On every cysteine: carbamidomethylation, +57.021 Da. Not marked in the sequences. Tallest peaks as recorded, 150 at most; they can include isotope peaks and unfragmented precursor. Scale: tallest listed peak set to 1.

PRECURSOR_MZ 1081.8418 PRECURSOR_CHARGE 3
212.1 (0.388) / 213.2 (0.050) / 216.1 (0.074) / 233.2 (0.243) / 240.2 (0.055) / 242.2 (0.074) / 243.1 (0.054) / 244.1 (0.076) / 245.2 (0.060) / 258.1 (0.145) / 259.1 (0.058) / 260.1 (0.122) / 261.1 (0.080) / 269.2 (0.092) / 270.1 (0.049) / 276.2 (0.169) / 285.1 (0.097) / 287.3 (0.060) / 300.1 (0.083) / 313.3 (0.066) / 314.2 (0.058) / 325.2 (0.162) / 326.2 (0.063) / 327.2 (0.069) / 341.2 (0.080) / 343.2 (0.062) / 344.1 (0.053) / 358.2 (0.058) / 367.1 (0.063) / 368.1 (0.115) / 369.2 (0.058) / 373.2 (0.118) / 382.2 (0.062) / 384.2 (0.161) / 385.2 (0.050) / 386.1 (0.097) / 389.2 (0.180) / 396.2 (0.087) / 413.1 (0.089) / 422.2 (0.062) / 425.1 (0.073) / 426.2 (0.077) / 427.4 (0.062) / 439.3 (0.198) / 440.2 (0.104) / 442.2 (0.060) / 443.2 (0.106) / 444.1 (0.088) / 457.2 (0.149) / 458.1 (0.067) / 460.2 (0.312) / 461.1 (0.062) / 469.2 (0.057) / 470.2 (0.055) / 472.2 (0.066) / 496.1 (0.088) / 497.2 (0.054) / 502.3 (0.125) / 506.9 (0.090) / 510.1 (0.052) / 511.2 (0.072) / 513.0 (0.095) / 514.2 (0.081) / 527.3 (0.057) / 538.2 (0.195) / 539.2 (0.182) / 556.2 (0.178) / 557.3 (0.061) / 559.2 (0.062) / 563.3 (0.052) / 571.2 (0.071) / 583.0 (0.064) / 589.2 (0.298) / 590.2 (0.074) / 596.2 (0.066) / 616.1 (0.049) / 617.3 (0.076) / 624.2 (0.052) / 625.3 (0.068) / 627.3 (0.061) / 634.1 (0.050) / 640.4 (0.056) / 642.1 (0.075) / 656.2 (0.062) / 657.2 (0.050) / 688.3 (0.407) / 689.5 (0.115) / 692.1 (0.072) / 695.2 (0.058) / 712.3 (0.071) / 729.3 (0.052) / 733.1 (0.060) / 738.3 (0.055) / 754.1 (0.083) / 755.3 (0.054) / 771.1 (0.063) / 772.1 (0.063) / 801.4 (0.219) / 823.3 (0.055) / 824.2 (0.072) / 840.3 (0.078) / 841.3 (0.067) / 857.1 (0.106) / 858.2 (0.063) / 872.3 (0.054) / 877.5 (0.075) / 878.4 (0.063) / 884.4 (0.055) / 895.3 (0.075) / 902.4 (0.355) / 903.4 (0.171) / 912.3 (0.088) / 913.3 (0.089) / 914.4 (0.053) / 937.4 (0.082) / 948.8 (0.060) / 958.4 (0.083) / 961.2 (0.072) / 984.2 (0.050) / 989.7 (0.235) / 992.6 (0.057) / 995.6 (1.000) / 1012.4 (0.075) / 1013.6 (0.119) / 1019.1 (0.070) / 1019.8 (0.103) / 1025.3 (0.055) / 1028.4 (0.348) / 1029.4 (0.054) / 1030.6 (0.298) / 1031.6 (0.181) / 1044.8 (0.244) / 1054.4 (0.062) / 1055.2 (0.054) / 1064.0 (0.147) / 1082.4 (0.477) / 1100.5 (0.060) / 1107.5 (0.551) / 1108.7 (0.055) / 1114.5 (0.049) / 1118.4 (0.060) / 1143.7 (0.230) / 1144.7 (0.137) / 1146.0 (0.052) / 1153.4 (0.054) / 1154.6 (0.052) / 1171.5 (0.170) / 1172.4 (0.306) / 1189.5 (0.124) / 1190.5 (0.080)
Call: IFPNGDEEEPNEEGLRFYDDLFDELLK
Confidence in the match: 0.90
Modified residues: none
Chemical formula: C146H211N33O51
Theoretical neutral mass: 3242.4932 Da
Explained intensity: 21%
Neutral mass: 3242.504 Da
Fragment annotation: 233.2 [a(2)]; 260.1 [y(2)]; 358.2 [b(3)]; 373.2 [y(3)]; 439.3 [y(7)++]; 472.2 [b(4)]; 502.3 [y(4)]; 617.3 [y(5)]; 877.5 [y(7)]; 902.4 [b(8)]; 903.4 [b(8) iso1]; 937.4 [y(15)++]; 995.6 [y(25)+++]; 1107.5 [y(9)]; 1108.7 [y(9) iso1]; 1171.5 [y(19)++]

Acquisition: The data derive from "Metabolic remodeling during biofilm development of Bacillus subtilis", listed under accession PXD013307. This one is from Bacillus subtilis subsp. subtilis NCIB 3610 = ATCC 6051 = DSM 10. Recorded for this sample: strain: NCIB 3610; material: pellicle biofilm cells; time: 28 h. The sample was digested using trypsin. These are HCD spectra. Low-resolution MS/MS; allow 0.5 m/z on fragment masses.